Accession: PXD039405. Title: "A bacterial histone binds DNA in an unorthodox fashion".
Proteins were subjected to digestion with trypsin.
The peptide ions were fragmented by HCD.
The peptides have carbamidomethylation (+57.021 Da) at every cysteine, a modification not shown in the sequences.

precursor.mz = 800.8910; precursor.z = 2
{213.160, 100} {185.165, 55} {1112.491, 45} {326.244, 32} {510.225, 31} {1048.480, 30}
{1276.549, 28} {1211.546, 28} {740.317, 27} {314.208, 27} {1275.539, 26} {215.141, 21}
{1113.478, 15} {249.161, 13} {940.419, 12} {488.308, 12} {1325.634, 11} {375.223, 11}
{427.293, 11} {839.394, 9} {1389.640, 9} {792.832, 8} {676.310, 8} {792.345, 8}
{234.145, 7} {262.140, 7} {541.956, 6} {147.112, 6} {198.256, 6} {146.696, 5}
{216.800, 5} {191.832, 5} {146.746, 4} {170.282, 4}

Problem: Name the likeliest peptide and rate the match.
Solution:
1. VILYGDTVTESM(+15.99)EK (99%)

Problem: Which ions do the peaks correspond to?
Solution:
y1+ 147.112
a2+ 185.165
b2+ 213.160
b3+ 326.244
y4+ 510.225
y6+ 740.317
y7+ 839.394
y8+ 940.419
y10-CH4SO+ 1048.480
y10+ 1112.491
y11-CH4SO+ 1211.546
y11+ 1275.539
y11+ isotope 1276.549
b12+ 1325.634

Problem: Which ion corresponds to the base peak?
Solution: The m/z 213.160 peak is b2+, meaning the first 2 residues (VI), charge 1+.

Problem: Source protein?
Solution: UvrABC system protein B (uvrB, Q6MKS1, Bdellovibrio bacteriovorus), residues 608 to 621.

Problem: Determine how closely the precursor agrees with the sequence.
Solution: The m/z should be 800.8924 in theory, so the error is -1.7 ppm.